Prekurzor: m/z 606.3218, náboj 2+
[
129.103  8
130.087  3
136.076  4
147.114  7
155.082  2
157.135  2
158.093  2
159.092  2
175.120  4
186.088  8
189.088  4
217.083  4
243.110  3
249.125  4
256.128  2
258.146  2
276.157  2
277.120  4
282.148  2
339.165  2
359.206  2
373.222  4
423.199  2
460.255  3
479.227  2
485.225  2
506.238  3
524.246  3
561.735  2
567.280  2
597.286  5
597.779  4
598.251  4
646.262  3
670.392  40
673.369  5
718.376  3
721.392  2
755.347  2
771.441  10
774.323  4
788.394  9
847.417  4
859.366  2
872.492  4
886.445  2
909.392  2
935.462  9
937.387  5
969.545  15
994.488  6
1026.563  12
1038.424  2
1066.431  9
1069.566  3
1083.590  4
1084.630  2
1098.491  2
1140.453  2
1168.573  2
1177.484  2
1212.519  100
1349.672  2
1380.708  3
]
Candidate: (cam)-AGGPTTPLSPTR (confidence 85%)
PTMs: carbamidomethylation on the N-terminus; Monoisotopic mass: 1210.6306 Da; Matched intensity: 30%; Bond coverage: 9 of 11; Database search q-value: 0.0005; Protein match: Lamin-B1 (LMNB1, P20700); Protein positions: 15-26; Taxon: Homo sapiens; Precursor neutral mass: 1210.629 Da
Interpreted peaks: 158.093 is a2+ | 175.120 is y1+ | 186.088 is b2+ | 243.110 is b3+ | 373.222 is y3+ | 423.199 is b5-H2O+ | 460.255 is y4+ | 524.246 is b6-H2O+ | 670.392 is y6+ | 771.441 is y7+ | 872.492 is y8+ | 969.545 is y9+ | 1026.563 is y10+ | 1083.590 is y11+

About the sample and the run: The sample is from Homo sapiens. The sample was digested using trypsin. Spectrometer: Orbitrap Exploris 480. Fragments with a clear isotope pattern were recalculated as singly charged ions.